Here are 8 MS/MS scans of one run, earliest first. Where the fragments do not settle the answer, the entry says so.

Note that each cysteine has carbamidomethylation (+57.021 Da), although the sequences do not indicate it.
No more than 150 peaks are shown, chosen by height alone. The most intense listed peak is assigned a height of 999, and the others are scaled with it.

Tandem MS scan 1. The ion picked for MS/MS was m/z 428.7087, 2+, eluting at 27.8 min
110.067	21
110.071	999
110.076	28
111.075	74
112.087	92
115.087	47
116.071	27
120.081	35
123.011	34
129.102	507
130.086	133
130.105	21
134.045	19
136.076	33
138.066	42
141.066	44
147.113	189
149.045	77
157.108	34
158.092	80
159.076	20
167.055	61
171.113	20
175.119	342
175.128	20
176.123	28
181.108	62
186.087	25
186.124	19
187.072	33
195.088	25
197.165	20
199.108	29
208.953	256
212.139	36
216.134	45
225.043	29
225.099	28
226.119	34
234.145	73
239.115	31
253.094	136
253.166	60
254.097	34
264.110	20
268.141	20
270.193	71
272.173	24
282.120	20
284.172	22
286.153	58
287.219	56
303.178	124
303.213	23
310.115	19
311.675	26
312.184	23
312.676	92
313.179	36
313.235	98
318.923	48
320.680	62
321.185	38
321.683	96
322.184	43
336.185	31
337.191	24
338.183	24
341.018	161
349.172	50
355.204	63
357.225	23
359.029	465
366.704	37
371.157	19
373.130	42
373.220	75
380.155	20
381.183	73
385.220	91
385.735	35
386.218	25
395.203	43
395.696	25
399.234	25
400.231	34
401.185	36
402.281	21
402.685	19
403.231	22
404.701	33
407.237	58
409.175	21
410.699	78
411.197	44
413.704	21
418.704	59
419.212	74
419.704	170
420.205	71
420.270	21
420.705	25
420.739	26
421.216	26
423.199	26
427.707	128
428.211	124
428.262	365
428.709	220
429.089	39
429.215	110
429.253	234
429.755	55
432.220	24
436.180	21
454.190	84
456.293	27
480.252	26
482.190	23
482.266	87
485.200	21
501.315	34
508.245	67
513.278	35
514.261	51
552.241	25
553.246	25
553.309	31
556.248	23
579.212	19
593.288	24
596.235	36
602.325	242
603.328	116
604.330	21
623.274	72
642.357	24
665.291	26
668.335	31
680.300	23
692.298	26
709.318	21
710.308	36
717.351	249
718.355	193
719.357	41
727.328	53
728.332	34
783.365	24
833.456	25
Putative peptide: HDGLEQR via the M+2 peak
Reliability: 0.90
Other contenders: none close
Peak labels:
mz,ion
110.071,imm. H
175.119,y(1)
717.351,y(6)
602.325,y(5)
718.355,y(6) M+1
253.094,b(2)
427.707,parent^2
303.178,y(2)
428.211,int GLEQ
603.328,y(5) M+1
112.087,imm. R-NH3
158.092,y(1)-NH3
111.075,imm. H M+1
418.704,parent-H2O^2
286.153,y(2)-NH3
395.203,a(4)
719.357,y(6) M+2
254.097,b(2) M+1
157.108,y(1)-H2O
225.099,a(2)
176.123,y(1) M+1
423.199,b(4)
553.246,b(5) M+1
552.241,b(5)
432.220,y(3)
680.300,b(6)
604.330,y(5) M+2
282.120,a(3)
310.115,b(3)

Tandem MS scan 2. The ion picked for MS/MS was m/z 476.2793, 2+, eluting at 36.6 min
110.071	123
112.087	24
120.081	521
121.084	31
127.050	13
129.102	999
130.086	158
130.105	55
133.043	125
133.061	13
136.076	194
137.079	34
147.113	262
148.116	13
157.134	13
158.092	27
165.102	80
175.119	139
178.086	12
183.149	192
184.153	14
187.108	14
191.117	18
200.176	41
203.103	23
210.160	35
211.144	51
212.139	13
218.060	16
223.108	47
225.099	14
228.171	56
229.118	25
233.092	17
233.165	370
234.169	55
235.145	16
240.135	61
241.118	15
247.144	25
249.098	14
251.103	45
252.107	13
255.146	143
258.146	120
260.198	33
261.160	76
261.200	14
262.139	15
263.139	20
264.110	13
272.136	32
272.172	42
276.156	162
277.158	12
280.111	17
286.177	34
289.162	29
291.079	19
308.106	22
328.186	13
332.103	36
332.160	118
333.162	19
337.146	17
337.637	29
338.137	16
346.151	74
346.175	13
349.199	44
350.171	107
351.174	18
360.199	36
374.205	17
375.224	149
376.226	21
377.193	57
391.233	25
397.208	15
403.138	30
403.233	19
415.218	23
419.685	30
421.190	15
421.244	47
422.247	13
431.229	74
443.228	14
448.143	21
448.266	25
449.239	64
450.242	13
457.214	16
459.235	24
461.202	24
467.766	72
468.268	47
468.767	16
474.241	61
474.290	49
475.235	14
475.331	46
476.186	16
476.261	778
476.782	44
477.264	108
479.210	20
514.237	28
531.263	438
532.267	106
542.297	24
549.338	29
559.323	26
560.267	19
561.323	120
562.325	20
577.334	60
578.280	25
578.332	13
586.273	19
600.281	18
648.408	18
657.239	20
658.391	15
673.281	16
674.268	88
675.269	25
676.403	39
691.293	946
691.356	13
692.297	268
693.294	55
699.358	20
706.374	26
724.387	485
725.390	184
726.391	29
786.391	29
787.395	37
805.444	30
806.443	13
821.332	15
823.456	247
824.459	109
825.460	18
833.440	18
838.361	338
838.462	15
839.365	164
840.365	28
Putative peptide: KVYSVVEK
Reliability: 0.99
Other contenders: none close
Peak labels:
mz,ion
129.102,y(1)-H2O
724.387,y(6)
147.113,y(1)
823.456,y(7)
136.076,imm. Y
725.390,y(6) M+1
276.156,y(2)
130.086,y(1)-NH3
375.224,y(3)
258.146,y(2)-H2O
561.323,y(5)
332.160,int VYS-H2O
824.459,y(7) M+1
350.171,int VYS
467.766,parent-NH3^2
449.239,int VYSV
577.334,b(5)
228.171,b(2)
130.105,y(1)-H2O M+1
211.144,b(2)-NH3
474.290,y(4)
468.268,parent-NH3^2 M+1
200.176,a(2)
676.403,b(6)
210.160,b(2)-H2O
286.177,int SVV
137.079,imm. Y M+1
805.444,b(7)
726.391,y(6) M+2
549.338,a(5)
559.323,b(5)-H2O
706.374,y(6)-H2O
391.233,b(3)
415.218,int SVVE
376.226,y(3) M+1
562.325,y(5) M+1
333.162,int VYS-H2O M+1
351.174,int VYS M+1
825.460,y(7) M+2
648.408,a(6)
374.205,b(3)-NH3
468.767,parent-NH3^2 M+2
658.391,b(6)-H2O
806.443,b(7) M+1
148.116,y(1) M+1
450.242,int VYSV M+1
328.186,int VVE
277.158,y(2) M+1

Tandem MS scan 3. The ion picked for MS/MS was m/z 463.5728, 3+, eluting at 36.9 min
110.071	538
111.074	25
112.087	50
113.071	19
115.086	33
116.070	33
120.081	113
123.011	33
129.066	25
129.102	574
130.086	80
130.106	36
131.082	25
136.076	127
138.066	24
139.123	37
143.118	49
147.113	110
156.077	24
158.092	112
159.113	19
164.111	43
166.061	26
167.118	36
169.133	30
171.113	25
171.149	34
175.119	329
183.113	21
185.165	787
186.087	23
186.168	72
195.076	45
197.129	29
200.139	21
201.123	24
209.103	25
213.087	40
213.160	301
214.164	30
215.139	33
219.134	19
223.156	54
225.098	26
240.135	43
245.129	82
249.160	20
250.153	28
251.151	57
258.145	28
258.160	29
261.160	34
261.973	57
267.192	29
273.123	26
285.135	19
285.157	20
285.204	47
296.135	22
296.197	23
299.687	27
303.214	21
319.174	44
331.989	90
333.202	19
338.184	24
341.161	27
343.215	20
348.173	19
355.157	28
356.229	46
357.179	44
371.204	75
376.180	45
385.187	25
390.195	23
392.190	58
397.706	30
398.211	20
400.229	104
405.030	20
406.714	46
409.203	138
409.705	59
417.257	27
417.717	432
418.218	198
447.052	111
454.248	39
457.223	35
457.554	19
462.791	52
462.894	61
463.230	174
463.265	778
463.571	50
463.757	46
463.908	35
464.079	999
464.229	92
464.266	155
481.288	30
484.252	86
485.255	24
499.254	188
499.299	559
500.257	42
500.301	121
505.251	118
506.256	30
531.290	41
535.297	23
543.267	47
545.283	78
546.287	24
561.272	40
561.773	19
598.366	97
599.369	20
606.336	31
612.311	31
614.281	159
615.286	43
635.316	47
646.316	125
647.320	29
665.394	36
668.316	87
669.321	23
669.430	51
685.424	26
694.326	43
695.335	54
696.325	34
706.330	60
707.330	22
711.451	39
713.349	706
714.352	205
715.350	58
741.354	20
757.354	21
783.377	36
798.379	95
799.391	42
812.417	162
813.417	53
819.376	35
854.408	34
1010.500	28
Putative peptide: HLQGVAHDNLER
Reliability: 0.90
Other contenders: none close
Peak labels:
mz,ion
110.071,imm. H
175.119,y(1)
646.316,y(5)
158.092,y(1)-NH3
392.190,y(6)^2
251.151,b(2)
223.156,a(2)
112.087,imm. R-NH3
463.571,parent^3
531.290,y(4)
561.272,y(10)-NH3^2
783.377,y(6)
463.908,parent^3 M+1
854.408,y(7)
606.336,b(6)
647.320,y(5) M+1
1010.500,y(9)
111.074,imm. H M+1
535.297,b(5)
561.773,y(10)-NH3^2 M+1

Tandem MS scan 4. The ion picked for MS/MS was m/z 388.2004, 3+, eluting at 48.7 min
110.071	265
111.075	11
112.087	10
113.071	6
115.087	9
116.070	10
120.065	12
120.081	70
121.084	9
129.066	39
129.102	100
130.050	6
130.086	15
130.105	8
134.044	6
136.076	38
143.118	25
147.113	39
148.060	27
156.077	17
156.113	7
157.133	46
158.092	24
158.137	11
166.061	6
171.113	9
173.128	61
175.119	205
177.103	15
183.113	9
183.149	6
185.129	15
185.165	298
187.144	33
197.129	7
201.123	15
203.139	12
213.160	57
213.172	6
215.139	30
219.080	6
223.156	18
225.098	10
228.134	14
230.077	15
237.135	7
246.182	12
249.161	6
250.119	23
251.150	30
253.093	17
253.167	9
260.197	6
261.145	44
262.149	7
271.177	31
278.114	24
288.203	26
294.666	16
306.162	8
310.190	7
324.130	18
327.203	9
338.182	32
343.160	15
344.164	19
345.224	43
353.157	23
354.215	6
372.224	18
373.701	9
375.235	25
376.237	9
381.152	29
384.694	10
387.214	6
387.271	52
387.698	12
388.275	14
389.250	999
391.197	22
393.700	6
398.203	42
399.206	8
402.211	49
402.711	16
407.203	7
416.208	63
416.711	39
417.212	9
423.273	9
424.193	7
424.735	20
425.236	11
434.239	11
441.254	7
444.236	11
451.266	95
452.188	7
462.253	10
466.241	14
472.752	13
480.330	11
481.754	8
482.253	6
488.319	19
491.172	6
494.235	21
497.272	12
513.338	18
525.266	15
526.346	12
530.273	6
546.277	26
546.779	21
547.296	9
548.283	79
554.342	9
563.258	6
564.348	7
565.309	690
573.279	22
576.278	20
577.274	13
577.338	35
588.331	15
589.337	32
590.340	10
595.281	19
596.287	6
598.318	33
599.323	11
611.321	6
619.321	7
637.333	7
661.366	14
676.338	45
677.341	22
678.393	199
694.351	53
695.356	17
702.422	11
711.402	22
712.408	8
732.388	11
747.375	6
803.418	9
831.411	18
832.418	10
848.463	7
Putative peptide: AGADHITVHLE
Reliability: 0.90
Other contenders: none close
Peak labels:
mz,ion
110.071,imm. H
261.145,y(2)
398.203,y(3)
129.066,b(2)
598.318,y(5)
148.060,y(1)
546.277,y(10)^2
711.402,y(6)
546.779,y(10)^2 M+1
424.735,y(7)^2
497.272,y(4)
425.236,y(7)^2 M+1
111.075,imm. H M+1
599.323,y(5) M+1
712.408,y(6) M+1
399.206,y(3) M+1
452.188,b(5)
262.149,y(2) M+1
424.193,a(5)
848.463,y(7)
747.375,b(8)-H2O
130.050,y(1)-H2O

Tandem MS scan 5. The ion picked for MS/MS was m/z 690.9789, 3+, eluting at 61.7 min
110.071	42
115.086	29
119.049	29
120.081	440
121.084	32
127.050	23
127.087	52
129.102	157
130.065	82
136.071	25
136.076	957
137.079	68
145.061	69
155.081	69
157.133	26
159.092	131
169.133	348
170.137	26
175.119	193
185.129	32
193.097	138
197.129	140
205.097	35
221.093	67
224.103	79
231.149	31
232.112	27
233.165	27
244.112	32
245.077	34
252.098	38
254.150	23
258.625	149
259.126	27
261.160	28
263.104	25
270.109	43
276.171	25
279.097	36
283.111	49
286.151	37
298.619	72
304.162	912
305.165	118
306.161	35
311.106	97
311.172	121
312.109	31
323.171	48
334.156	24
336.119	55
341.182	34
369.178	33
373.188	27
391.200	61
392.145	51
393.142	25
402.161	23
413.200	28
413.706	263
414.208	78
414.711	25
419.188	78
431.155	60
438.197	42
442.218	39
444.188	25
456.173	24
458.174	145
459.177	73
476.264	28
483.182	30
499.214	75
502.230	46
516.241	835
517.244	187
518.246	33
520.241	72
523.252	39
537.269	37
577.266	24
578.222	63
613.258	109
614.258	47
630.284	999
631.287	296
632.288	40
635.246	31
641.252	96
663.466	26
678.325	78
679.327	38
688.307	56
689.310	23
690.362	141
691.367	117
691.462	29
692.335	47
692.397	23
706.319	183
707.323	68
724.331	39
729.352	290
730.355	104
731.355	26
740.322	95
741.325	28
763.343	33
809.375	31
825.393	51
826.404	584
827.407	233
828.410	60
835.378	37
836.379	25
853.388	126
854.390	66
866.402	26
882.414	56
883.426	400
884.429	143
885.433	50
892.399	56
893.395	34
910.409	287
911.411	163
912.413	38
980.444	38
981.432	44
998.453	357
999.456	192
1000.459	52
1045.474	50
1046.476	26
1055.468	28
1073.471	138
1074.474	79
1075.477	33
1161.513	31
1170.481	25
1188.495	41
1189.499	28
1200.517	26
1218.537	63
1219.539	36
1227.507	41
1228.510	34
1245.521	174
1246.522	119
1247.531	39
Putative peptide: KFDEWFGYN(deam)GPVNPDER
Reliability: 0.99
Other contenders: none close
Peak labels:
mz,ion
630.284,y(5)
136.076,imm. Y
304.162,y(2)
516.241,y(4)
826.404,y(7)
120.081,imm. F
883.426,y(8)
998.453,y(9)
169.133,int PV-CO
631.287,y(5) M+1
729.352,y(6)
910.409,b(7)
413.706,y(7)^2
827.407,y(7) M+1
175.119,y(1)
999.456,y(9) M+1
517.244,y(4) M+1
706.319,b(5)
1245.521,b(10)
911.411,b(7) M+1
258.625,y(4)^2
884.429,y(8) M+1
197.129,int PV
193.097,int GY-CO
1073.471,b(8)
159.092,imm. W
853.388,b(6)
311.172,int PVN
1246.522,b(10) M+1
305.165,y(2) M+1
613.258,y(5)-NH3
730.355,y(6) M+1
1074.474,b(8) M+1
678.325,a(5)
414.208,y(7)^2 M+1
419.188,y(3)
499.214,y(4)-NH3
520.241,b(4)
155.081,int GP
707.323,b(5) M+1
137.079,imm. Y M+1
221.093,int GY
854.390,b(6) M+1
1218.537,y(11)
578.222,int FDEW
391.200,b(3)
828.410,y(7) M+2
431.155,int DEW
882.414,a(7)
892.399,b(7)-H2O
688.307,b(5)-H2O
336.119,int GYN(deam)
127.087,int GP-CO
1000.459,y(9) M+2
825.393,a(6)
392.145,int FDE
885.433,y(8) M+2
1045.474,a(8)
614.258,y(5)-NH3 M+1
502.230,b(4)-H2O
981.432,y(9)-NH3
270.109,int N(deam)GP
1227.507,b(10)-H2O
1188.495,b(9)
632.288,y(5) M+2
1247.531,b(10) M+2
442.218,y(8)^2
523.252,int PVNPD
679.327,a(5) M+1
912.413,b(7) M+2
980.444,y(9)-H2O
286.151,y(2)-H2O
835.378,b(6)-H2O
1219.539,y(11) M+1
279.097,int YN(deam)
306.161,int WF-CO
205.097,int FG
1228.510,b(10)-H2O M+1
893.395,b(7)-H2O M+1
245.077,int DE
369.178,int N(deam)GPV
1075.477,b(8) M+2
518.246,y(4) M+2
121.084,imm. F M+1
809.375,y(7)-NH3
1161.513,y(10)
1189.499,b(9) M+1
1055.468,b(8)-H2O
259.126,y(4)^2 M+1
373.188,b(3)-H2O
1200.517,y(11)-H2O
170.137,int PV-CO M+1
731.355,y(6) M+2
1046.476,a(8) M+1
866.402,y(8)-NH3
836.379,b(6)-H2O M+1
263.104,int FD
414.711,y(7)^2 M+2
393.142,int GYN(deam)G
276.171,b(2)
1170.481,b(9)-H2O
456.173,int NPDE
334.156,int WF
402.161,y(3)-NH3
254.150,int GPV
689.310,b(5)-H2O M+1

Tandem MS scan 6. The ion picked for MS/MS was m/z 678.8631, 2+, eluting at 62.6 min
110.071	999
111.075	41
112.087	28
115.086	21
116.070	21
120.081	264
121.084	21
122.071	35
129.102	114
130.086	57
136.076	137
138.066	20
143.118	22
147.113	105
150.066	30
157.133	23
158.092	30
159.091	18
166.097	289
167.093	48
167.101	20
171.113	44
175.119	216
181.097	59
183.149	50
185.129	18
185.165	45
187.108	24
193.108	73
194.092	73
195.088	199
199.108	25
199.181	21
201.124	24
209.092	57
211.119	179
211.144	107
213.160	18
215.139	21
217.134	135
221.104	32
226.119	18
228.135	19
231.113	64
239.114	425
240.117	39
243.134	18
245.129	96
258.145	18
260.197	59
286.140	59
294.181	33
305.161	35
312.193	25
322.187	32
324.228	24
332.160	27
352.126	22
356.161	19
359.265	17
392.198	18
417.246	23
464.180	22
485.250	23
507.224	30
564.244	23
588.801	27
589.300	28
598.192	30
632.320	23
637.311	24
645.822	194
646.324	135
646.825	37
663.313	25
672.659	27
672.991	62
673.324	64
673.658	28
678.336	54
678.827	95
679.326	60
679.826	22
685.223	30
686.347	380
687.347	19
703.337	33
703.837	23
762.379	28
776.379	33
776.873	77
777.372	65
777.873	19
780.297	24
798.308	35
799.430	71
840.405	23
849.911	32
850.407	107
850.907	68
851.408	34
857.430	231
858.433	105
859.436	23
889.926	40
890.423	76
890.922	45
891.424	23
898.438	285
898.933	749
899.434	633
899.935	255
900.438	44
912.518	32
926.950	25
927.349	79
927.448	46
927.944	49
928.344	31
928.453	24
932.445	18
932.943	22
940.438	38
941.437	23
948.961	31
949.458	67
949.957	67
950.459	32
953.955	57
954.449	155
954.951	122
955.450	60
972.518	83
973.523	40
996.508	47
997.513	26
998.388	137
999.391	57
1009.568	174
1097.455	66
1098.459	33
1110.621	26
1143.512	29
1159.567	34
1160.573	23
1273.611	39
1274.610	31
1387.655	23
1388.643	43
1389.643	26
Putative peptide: GDLVPLVVGCAEK
Reliability: 0.75
Other contenders: none close
Peak labels:
mz,ion
129.102,y(1)-H2O
147.113,y(1)
972.518,y(9)
286.140,b(3)
130.086,y(1)-NH3
973.523,y(9) M+1
507.224,y(4)
762.379,y(7)
332.160,y(6)^2
663.313,y(6)
564.244,y(5)
258.145,a(3)

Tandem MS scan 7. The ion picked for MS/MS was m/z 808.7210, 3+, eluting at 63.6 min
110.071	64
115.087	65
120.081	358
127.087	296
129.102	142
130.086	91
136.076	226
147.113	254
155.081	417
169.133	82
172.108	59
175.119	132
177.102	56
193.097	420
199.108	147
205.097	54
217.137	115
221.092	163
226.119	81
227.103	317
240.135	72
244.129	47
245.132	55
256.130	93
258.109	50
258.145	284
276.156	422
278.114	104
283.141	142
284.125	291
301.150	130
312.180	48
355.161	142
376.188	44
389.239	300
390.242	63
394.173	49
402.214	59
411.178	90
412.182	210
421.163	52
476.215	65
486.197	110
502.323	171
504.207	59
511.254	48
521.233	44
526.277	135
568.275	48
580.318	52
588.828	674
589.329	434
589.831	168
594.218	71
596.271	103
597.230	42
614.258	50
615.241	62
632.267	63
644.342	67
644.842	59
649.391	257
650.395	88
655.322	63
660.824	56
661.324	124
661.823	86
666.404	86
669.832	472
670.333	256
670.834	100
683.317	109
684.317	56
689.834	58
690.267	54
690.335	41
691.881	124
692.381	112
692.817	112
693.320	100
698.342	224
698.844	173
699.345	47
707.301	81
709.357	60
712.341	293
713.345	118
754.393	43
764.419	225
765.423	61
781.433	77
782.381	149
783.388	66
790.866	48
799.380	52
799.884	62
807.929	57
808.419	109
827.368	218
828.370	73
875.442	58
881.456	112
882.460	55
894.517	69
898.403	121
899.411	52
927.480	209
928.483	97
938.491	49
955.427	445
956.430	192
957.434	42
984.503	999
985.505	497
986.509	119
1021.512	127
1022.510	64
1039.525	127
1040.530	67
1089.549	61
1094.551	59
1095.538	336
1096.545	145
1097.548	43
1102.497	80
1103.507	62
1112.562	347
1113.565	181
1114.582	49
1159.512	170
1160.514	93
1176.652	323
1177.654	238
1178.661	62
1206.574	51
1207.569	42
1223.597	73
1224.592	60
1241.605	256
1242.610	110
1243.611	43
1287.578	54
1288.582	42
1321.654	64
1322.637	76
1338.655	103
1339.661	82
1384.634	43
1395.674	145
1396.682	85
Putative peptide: LMTEAHVVGTPGAGFGAN(deam)GEGFFR via the M+1 peak
Reliability: 0.90
Other contenders: none close
Peak labels:
mz,ion
955.427,y(9)
120.081,imm. F
712.341,y(6)
258.145,int VGT
827.368,y(7)
956.430,y(9) M+1
1159.512,y(11)
782.381,b(7)
283.141,int PGAG
526.277,y(4)
175.119,y(1)
1039.525,b(10)
1021.512,b(10)-H2O
661.324,b(14)^2
898.403,y(8)
713.345,y(6) M+1
217.137,a(2)
692.817,y(14)^2
881.456,b(8)
683.317,b(6)
693.320,y(14)^2 M+1
256.130,int GTP
1160.514,y(11) M+1
661.823,b(14)^2 M+1
226.119,int PGA
1102.497,y(10)
828.370,y(7) M+1
240.135,int VGT-H2O
1040.530,b(10) M+1
783.388,b(7) M+1
1022.510,b(10)-H2O M+1
1321.654,b(14)
110.071,imm. H
655.322,y(5)
1103.507,y(10) M+1
684.317,b(6) M+1
882.460,b(8) M+1
245.132,b(2)
1287.578,y(13)
899.411,y(8) M+1
511.254,b(10)-H2O^2
754.393,a(7)
1384.634,y(14)
957.434,y(9) M+2
1288.582,y(13) M+1

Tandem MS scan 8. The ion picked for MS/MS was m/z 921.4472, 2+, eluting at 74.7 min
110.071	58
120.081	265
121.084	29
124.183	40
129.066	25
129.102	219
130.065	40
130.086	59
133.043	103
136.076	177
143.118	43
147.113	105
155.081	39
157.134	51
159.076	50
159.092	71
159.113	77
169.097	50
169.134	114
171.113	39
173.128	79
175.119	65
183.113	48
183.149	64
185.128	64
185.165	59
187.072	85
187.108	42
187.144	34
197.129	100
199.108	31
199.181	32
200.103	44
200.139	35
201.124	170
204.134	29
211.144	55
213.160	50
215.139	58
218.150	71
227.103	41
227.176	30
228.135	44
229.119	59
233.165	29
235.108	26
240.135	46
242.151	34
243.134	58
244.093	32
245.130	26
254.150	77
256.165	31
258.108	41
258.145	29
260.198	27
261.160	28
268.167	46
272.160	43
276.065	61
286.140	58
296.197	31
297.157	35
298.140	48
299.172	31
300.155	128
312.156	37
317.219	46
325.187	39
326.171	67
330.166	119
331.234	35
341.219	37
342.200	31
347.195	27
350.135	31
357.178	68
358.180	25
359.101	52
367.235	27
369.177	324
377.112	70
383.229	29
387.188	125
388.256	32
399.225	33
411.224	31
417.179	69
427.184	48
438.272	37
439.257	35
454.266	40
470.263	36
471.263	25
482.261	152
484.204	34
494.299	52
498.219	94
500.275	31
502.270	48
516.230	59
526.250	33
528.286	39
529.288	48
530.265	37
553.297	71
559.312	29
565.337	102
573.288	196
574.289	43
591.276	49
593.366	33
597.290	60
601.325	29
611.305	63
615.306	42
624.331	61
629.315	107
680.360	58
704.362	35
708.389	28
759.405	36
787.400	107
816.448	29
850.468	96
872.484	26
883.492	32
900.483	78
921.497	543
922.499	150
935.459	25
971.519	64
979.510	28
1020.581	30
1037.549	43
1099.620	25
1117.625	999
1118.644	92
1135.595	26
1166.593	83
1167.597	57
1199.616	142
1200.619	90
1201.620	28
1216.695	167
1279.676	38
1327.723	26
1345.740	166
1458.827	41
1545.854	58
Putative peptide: SVCDTIEETVDYLVAK
Reliability: 0.90
Other contenders: none close
Peak labels:
mz,ion
129.102,y(1)-H2O
136.076,imm. Y
201.124,y(2)-NH3
147.113,y(1)
133.043,imm. C(cam)
1166.593,y(10)
159.113,a(2)
218.150,y(2)
130.086,y(1)-NH3
1167.597,y(10) M+1
169.097,b(2)-H2O
317.219,y(3)
1037.549,y(9)
187.108,b(2)
1279.676,y(11)
200.139,y(2)-H2O
593.366,y(5)
708.389,y(6)

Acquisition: Proteolysis: trypsin. Spectra were acquired by HCD fragmentation; the instrument was Orbitrap Exploris 480.